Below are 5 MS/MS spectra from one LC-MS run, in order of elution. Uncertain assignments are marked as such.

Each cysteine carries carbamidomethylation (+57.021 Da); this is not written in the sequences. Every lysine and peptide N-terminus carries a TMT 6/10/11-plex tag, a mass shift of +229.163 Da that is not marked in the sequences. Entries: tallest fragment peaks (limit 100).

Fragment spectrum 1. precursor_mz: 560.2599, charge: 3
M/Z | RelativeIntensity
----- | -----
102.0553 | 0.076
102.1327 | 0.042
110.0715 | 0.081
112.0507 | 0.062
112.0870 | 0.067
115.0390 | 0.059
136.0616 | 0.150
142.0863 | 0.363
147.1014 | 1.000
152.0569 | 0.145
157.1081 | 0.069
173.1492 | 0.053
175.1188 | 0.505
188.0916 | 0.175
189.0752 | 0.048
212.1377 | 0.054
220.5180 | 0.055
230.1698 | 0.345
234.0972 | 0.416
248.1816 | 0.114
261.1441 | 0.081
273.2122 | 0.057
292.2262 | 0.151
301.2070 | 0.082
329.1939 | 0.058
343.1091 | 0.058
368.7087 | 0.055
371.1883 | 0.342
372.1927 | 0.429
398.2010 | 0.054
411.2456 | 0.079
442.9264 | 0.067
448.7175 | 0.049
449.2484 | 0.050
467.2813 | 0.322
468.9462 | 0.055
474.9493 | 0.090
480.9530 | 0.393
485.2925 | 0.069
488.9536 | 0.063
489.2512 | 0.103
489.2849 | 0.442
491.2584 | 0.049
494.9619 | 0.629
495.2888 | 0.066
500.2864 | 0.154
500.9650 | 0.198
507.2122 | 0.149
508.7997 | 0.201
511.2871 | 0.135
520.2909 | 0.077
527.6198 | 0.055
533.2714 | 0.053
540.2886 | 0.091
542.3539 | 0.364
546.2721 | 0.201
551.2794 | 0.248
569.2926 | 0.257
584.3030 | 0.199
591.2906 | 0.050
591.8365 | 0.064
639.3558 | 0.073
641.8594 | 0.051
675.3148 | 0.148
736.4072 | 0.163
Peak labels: imm E at 102.0553 | imm H at 110.0715 | imm R-NH3 at 112.0870 | y1-H2O at 157.1081 | y1 at 175.1188 | tag ion at 230.1698 | y6^2 at 368.7087 | y3 at 411.2456 | b3 at 489.2512 | y4 at 540.2886 | b4 at 546.2721 | y5 at 639.3558 | b5 at 675.3148 | y6 at 736.4072
Assignment: SGDGEST(+79.97)PVEHVR - low or SGDGES(+79.97)TPVEHVR - very low

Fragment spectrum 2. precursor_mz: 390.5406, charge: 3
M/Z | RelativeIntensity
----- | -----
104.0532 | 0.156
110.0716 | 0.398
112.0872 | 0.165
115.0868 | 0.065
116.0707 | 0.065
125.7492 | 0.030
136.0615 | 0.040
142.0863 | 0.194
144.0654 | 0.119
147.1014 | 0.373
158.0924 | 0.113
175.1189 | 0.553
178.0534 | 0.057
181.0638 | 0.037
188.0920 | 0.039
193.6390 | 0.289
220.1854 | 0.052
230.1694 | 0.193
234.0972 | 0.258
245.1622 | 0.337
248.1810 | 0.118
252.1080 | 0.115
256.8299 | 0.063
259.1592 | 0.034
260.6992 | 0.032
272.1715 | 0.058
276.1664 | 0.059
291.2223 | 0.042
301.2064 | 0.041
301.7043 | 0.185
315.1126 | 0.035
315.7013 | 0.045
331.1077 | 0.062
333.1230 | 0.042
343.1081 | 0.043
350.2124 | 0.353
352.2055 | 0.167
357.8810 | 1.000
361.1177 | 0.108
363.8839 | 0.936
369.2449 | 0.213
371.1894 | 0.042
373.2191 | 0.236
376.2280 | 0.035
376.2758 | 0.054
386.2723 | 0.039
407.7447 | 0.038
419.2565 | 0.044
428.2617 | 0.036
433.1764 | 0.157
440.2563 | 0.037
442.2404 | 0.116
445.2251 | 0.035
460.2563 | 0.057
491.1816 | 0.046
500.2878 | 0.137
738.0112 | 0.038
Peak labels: imm M at 104.0532 | imm R-NH3 at 112.0872 | y1-NH3 at 158.0924 | y1 at 175.1189 | b1^2 at 193.6390 | tag ion at 230.1694 | b2^2 at 259.1592 | y2 at 276.1664 | b3^2 at 315.7013 | b4-H3PO4^2 at 350.2124 | precursor-H3PO4^3 at 357.8810 | y3 at 373.2191 | b1 at 386.2723 | y4-H3PO4 at 442.2404 | b2-NH3 at 500.2878
Assignment: RMLS(+79.97)PTR - very high
Precursor mass error: +0.8 ppm; Residues whose order the peaks leave open: none

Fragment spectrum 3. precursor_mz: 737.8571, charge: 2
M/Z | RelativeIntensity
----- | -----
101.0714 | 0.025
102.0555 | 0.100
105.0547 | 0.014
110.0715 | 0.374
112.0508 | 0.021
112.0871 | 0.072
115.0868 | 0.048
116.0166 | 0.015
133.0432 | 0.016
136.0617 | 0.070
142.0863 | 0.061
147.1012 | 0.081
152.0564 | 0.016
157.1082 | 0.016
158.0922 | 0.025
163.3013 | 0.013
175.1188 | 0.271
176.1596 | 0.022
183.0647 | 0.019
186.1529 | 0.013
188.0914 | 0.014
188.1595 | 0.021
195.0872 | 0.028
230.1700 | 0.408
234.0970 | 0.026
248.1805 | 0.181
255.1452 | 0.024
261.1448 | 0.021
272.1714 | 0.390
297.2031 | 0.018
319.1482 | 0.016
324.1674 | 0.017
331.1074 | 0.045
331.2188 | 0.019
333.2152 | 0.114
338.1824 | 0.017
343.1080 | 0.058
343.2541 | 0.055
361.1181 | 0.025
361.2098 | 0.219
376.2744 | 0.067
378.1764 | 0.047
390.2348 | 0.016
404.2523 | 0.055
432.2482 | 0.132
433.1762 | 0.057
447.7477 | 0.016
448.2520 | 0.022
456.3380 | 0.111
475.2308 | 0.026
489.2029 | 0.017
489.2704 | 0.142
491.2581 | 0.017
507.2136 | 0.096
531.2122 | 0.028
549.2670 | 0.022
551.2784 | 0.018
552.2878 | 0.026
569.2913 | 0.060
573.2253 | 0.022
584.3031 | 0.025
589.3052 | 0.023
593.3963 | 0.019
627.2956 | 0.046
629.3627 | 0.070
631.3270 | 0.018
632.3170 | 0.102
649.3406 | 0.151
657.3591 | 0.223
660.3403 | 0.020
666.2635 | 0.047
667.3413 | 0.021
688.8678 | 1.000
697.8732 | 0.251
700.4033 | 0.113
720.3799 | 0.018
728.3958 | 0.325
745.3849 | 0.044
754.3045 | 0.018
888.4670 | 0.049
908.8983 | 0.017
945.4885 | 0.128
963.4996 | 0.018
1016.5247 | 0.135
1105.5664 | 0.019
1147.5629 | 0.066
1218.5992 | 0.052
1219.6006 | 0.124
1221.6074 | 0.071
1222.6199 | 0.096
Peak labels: imm R-NH3 at 112.0871 | y1-H2O at 157.1082 | y1-NH3 at 158.0922 | y1 at 175.1188 | tag ion at 230.1700 | y2-NH3 at 255.1452 | y2 at 272.1714 | a1 at 333.2152 | b1 at 361.2098 | a2 at 404.2523 | b2 at 432.2482 | b3 at 489.2704 | int PAAPPG at 491.2581 | y6-H3PO4 at 552.2878 | a5 at 629.3627 | y7-H3PO4 at 649.3406 | b5 at 657.3591 | precursor-H3PO4^2 at 688.8678 | a6 at 700.4033 | y8-H3PO4 at 720.3799 | b6 at 728.3958 | y10-H3PO4 at 888.4670 | y11-H3PO4 at 945.4885 | y12-H3PO4 at 1016.5247 | b11-H3PO4 at 1105.5664
Assignment: MAGPAAPPGGS(+79.97)PR - very high
Precursor mass error: -0.4 ppm; Residues whose order the peaks leave open: P4-A5, P7-S11

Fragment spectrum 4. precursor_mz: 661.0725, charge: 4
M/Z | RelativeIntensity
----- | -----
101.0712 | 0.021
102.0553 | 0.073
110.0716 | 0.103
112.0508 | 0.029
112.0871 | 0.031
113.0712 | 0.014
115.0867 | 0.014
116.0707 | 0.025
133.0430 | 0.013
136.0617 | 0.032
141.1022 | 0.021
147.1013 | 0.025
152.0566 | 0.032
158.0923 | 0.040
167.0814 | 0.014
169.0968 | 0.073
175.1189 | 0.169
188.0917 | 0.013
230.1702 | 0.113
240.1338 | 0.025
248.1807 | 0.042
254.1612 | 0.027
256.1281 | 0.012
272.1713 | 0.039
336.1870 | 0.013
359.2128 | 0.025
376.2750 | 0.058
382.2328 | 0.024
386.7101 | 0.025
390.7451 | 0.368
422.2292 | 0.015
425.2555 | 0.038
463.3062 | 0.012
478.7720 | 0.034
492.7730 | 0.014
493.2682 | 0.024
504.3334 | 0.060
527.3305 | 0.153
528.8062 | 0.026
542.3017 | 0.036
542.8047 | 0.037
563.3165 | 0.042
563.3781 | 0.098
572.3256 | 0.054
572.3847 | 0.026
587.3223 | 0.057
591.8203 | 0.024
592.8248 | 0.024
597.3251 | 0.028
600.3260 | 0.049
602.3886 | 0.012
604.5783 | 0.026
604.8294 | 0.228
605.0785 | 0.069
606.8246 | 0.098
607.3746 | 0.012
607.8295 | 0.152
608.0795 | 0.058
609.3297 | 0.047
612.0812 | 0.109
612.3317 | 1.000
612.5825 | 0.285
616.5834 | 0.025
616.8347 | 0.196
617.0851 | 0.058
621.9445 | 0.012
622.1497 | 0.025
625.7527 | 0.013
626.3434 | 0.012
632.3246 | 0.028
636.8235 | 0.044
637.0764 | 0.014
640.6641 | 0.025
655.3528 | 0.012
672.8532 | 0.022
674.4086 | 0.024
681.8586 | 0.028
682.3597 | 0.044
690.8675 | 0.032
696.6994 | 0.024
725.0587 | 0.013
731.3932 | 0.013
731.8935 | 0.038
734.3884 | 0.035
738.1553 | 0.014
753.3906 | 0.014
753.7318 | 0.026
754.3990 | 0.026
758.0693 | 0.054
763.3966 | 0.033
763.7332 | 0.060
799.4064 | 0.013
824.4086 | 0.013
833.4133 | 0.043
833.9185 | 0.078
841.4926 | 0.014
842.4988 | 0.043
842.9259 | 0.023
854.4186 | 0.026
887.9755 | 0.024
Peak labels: imm E at 102.0553 | imm R-NH3 at 112.0871 | y1-NH3 at 158.0923 | y1 at 175.1189 | tag ion at 230.1702 | b4-H3PO4^2 at 336.1870 | b1 at 359.2128 | y7-NH3^2 at 382.2328 | y7^2 at 390.7451 | y8-H3PO4^2 at 425.2555 | b7-H3PO4^2 at 492.7730 | y5 at 527.3305 | b8-H3PO4^2 at 542.3017 | b8-H3PO4^2 iso1 at 542.8047 | b9-H3PO4^2 at 606.8246 | b10-H3PO4^2 at 655.3528 | y13-H3PO4^2 at 681.8586 | y13-H3PO4^2 iso1 at 682.3597 | b11-H3PO4^2 at 690.8675 | y14-H3PO4^2 at 731.3932 | b12-H3PO4^2 at 734.3884 | y17-H3PO4^2 at 887.9755
Assignment: ES(+79.97)SREALVEPASES(+79.97)PRPALAR - moderate or ESS(+79.97)REALVEPASES(+79.97)PRPALAR - very low

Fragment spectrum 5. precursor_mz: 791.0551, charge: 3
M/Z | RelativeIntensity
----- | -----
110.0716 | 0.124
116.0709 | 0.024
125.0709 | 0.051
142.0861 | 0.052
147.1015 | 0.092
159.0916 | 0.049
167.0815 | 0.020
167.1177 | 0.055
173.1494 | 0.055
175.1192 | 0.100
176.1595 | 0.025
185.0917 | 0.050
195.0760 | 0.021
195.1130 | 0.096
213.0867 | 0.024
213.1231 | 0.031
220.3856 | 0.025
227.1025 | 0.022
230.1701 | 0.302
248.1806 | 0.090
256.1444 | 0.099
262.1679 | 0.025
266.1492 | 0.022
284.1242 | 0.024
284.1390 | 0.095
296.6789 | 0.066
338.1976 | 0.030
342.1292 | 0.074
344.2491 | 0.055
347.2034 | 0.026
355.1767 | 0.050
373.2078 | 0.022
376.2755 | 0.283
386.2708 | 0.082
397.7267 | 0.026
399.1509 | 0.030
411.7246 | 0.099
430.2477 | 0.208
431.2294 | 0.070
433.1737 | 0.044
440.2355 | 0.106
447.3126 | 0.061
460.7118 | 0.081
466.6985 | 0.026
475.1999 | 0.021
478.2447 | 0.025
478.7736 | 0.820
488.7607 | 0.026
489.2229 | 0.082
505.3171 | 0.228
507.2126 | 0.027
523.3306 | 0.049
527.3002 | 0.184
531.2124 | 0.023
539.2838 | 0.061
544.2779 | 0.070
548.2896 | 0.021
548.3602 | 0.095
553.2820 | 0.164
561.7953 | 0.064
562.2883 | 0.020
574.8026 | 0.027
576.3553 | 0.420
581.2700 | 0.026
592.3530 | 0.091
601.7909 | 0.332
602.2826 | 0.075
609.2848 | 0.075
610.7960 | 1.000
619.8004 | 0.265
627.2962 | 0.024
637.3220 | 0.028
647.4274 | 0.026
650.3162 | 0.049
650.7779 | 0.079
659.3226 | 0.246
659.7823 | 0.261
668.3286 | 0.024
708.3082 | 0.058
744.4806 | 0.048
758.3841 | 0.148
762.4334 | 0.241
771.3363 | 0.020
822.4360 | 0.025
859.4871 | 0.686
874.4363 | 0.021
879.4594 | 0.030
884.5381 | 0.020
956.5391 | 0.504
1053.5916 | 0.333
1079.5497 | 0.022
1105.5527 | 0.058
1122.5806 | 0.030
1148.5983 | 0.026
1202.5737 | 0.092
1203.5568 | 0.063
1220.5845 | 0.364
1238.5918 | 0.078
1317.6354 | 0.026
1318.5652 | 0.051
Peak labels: imm H at 110.0716 | imm W at 159.0916 | int PP-CO at 167.1177 | int DP-CO at 185.0917 | int PP at 195.1130 | int DP at 213.0867 | int PE at 227.1025 | tag ion at 230.1701 | int PW-CO at 256.1444 | b2^2 at 262.1679 | int EGP at 284.1242 | int PW at 284.1390 | b3-H3PO4^2 at 296.6789 | int PED at 342.1292 | b4-H3PO4^2 at 347.2034 | int PWA at 355.1767 | y4-NH3^2 at 373.2078 | y1 at 376.2755 | b1 at 386.2708 | int GPED at 399.1509 | b5-H3PO4^2 at 411.7246 | y5^2 at 430.2477 | b6-H3PO4^2 at 440.2355 | b5^2 at 460.7118 | int PPPW at 478.2447 | y6^2 at 478.7736 | b7-H3PO4^2 at 488.7607 | b6^2 at 489.2229 | y2 at 505.3171 | b2 at 523.3306 | y7^2 at 527.3002 | b8-H3PO4^2 at 553.2820 | y3 at 576.3553 | int PPWAE at 581.2700 | b3-H3PO4 at 592.3530 | b9-H3PO4^2 at 610.7960 | b9-H2O^2 at 650.7779 | b10-H3PO4^2 at 659.3226 | b9^2 at 659.7823 | b10^2 at 708.3082 | y4 at 762.4334 | b5-H3PO4 at 822.4360 | y5 at 859.4871 | b6-H3PO4 at 879.4594 | y6 at 956.5391 | y7 at 1053.5916 | b8-H3PO4 at 1105.5527 | b9-H3PO4 at 1220.5845 | b10-H3PO4 at 1317.6354 | b9 at 1318.5652
Assignment: RHS(+79.97)TEGPEDPPPWAEK - very high
Precursor mass error: +1.0 ppm; Residues whose order the peaks leave open: S3-E5, P7-D9

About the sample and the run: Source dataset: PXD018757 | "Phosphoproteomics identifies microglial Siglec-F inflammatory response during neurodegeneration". Sample source (organism): Mus musculus. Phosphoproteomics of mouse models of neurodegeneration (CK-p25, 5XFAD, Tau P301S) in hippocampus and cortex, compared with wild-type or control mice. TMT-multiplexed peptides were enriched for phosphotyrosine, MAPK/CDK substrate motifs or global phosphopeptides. Sample conditions: method: TMT labelled, phosphopeptide enrichment, LC-MS/MS. The digestion used trypsin. Precursor fragmentation: HCD.